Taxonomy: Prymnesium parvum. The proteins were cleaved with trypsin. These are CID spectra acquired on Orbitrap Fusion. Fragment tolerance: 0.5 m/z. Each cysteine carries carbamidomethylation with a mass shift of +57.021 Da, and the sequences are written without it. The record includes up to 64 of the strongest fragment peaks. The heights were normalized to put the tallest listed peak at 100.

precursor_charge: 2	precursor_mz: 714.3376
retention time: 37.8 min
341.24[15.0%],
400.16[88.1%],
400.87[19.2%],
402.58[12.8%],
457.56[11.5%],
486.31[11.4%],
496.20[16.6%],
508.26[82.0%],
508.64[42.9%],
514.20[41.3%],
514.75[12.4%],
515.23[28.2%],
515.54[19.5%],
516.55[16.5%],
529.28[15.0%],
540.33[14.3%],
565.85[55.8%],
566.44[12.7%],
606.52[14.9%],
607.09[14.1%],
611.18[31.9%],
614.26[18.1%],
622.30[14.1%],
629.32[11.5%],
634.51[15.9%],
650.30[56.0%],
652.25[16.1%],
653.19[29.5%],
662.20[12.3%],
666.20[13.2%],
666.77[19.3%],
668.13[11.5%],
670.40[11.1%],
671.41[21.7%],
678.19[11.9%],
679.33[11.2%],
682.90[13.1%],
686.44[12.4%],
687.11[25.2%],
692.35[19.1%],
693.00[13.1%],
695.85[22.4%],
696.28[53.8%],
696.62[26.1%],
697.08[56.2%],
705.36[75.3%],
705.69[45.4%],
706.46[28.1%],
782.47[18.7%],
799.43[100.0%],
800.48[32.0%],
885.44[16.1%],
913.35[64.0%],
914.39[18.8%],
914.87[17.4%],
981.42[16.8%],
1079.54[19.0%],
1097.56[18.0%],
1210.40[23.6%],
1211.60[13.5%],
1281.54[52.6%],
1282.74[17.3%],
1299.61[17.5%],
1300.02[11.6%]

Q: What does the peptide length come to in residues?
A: It has 13 residues.

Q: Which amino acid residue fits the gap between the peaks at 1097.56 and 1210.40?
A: Difference 112.84, in line with leucine or isoleucine (L/I) (residue mass 113.08).

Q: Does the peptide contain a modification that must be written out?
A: Yes: cyclisation to pyroglutamate on the N-terminus.

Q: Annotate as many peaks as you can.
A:
400.16 y(7)++
496.20 b(5)-H2O
508.26 y(9)++
514.20 b(5)
565.85 y(10)++
611.18 b(6)-H2O
629.32 b(6)
671.41 y(6)
705.36 parent-H2O++
782.47 y(7)-NH3
799.43 y(7)
800.48 y(7) M+1
913.35 b(8)
1097.56 b(10)
1210.40 b(11)
1281.54 b(12)
1299.61 y(12)-NH3

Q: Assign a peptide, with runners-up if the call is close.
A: (-17.03)-QADDTDQRPSLAK
Reliability: almost certain, 99%

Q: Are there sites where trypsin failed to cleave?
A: No missed cleavages.